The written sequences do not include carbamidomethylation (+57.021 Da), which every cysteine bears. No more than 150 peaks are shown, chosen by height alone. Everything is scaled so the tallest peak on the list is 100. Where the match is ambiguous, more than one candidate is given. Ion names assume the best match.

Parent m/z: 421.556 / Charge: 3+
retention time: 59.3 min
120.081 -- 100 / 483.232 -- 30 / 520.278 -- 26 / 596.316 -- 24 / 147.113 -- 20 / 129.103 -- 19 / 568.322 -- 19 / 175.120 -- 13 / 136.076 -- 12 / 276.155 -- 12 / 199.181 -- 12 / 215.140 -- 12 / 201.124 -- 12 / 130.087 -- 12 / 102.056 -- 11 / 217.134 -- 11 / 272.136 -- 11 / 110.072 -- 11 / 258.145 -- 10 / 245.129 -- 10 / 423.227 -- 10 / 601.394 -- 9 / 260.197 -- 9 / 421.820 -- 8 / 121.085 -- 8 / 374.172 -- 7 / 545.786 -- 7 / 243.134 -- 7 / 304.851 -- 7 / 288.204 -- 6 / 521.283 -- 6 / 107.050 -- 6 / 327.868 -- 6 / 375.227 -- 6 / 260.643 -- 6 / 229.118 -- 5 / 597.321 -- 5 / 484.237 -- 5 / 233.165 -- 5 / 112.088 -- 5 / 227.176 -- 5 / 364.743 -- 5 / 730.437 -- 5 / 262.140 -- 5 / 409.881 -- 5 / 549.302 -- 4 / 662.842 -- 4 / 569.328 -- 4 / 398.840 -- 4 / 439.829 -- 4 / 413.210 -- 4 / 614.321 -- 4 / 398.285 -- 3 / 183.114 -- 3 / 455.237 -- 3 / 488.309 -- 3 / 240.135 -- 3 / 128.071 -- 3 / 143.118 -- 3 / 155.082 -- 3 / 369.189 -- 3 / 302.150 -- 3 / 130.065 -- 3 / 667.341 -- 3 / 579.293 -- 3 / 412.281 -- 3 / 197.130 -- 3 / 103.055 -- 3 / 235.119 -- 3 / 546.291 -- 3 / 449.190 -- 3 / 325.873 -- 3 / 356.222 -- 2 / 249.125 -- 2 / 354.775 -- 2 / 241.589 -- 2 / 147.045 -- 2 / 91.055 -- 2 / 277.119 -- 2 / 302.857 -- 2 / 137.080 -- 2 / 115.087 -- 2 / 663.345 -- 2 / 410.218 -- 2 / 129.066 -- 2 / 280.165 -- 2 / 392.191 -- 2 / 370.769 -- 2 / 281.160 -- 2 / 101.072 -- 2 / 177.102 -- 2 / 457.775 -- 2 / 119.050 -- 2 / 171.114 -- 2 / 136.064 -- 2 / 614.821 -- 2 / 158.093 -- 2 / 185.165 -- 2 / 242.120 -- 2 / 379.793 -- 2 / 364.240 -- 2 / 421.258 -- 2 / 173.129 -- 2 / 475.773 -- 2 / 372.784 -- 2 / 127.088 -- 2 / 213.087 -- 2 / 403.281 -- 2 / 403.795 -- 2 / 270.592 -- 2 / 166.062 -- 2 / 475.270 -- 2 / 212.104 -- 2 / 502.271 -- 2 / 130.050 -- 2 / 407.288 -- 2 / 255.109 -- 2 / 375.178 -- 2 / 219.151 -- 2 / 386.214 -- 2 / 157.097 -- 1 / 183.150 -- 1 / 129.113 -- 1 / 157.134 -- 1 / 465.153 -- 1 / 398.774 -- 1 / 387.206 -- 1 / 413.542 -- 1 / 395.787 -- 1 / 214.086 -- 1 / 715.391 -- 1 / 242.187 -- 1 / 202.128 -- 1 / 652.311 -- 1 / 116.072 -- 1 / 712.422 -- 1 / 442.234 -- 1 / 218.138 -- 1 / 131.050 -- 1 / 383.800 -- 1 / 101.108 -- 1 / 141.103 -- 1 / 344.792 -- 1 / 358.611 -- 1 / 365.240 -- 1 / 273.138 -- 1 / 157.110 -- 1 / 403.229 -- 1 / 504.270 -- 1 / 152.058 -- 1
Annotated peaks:
mz,ion
147.113,y1+
276.155,y2+
423.227,y3+
520.278,y4+
260.643,y4++
667.341,y5+
272.136,b2+
369.189,b3+
483.232,b4+
242.120,b4++
596.316,b5+
129.103,y1-H2O+
130.087,y1-NH3+
258.145,y2-H2O+
502.271,y4-H2O+
255.109,b2-NH3+
579.293,b5-NH3+
129.113,a1+
455.237,a4+
568.322,a5+
212.104,PN internal
213.087,DP internal
217.134,FP-CO internal
245.129,FP internal
249.125,FE-CO internal
277.119,FE internal
374.172,PFE internal
101.108,K immonium
102.056,E immonium
112.088,R-NH3 immonium
120.081,F immonium
121.085,F immonium isotope
218.138,FP-CO internal isotope
273.138,b2+ isotope
375.178,PFE internal isotope
484.237,b4+ isotope
521.283,y4+ isotope
569.328,a5+ isotope
597.321,b5+ isotope
Likeliest peptide: RDPNLFPFEK
Est. probability: 99%
Chemical formula: C59H87N15O16
Monoisotopic mass: 1261.6455 Da
Intensity explained: 53%
Neutral mass: 1261.646 Da
Order not shown by the fragments: R1-D2

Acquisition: The analysed material came from Homo sapiens. The study maps proteins released by human myeloid cells undergoing TNF-induced apoptosis or necroptosis using label-free proteomics in time-course experiments. These runs are total proteomes of cells treated with vehicle, a caspase inhibitor, or TNF plus a SMAC mimetic for 1 to 7 hours. Conditions of this sample: treatment: vehicle (DMSO); time: 7 h; method: label-free. Proteins were subjected to digestion with trypsin. Frag. method: HCD.